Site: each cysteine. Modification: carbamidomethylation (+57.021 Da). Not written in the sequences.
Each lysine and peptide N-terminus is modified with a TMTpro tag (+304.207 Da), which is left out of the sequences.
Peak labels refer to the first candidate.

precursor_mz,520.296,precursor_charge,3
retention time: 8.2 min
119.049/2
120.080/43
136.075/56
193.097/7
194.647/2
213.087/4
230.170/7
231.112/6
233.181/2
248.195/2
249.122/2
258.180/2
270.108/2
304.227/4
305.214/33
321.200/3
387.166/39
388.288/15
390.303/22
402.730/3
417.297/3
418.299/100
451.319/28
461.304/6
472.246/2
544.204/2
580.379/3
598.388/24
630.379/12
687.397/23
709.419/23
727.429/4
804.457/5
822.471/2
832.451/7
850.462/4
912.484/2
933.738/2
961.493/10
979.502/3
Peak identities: 451.319 (y1) | 598.388 (y2) | 709.419 (y3) | 418.299 (b1) | 630.379 (b3) | 687.397 (b4) | 850.462 (b5) | 961.493 (b6) | 580.379 (y2-H2O) | 912.484 (y5-NH3) | 832.451 (b5-H2O) | 390.303 (a1) | 822.471 (a5) | 213.087 (internal PD) | 270.108 (internal PDG) | 544.204 (internal PDGYE[Dehydrated]) | 120.080 (imm F) | 136.075 (imm Y) | 305.214 (cleaved tag)
Best candidate: LPDGYE[Dehydrated]FK - 0.85
Mods: dehydration on E6 | Molecular formula: C62[13C]14H113N11[15N]4O19 | Monoisotopic mass: 1557.8688 Da | Explained intensity: 77% | Backbone bonds with an ion: 6 of 7 | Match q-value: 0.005 | Precursor neutral mass: 1557.866 Da | Order not shown by the fragments: P2-D3

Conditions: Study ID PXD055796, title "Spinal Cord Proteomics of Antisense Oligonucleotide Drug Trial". Source organism: Homo sapiens. Sample conditions: run type: fraction series; material: spinal cord tissue; extract: high-pH reversed-phase peptide fraction; fraction: 86. Protein digestion was performed with trypsin. Fragmentation: HCD; instrument: Orbitrap Astral.